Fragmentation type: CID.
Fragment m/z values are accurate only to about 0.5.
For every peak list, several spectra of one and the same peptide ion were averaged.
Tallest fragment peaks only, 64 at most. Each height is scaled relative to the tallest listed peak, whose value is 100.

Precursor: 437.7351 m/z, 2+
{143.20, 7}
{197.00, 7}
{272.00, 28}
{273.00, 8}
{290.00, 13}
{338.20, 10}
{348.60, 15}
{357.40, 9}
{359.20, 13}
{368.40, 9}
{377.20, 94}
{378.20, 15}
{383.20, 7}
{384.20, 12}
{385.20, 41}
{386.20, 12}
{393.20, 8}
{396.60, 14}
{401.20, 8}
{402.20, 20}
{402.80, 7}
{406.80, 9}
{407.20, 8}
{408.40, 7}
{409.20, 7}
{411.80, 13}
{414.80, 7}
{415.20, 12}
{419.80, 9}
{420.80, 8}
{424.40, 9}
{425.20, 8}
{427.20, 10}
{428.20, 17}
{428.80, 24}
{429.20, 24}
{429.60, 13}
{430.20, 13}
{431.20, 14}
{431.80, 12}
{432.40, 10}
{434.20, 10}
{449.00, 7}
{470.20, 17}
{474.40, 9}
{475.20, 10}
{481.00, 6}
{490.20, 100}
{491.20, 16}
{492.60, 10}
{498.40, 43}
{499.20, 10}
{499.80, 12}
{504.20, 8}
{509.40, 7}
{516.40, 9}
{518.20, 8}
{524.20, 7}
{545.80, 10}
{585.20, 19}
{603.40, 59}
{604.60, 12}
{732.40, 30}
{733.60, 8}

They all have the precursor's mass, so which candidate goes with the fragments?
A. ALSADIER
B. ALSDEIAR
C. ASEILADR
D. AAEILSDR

Final answer: D, AAEILSDR.

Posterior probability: 0.99
Peak identities:
290.00,y2+
377.20,y3+
490.20,y4+
603.40,y5+
732.40,y6+
143.20,b2+
272.00,b3+
385.20,b4+
498.40,b5+
359.20,y3-H2O+
428.80,precursor-H2O++
378.20,y3+ 13C
386.20,b4+ 13C
491.20,y4+ 13C
499.20,b5+ 13C
604.60,y5+ 13C
733.60,y6+ 13C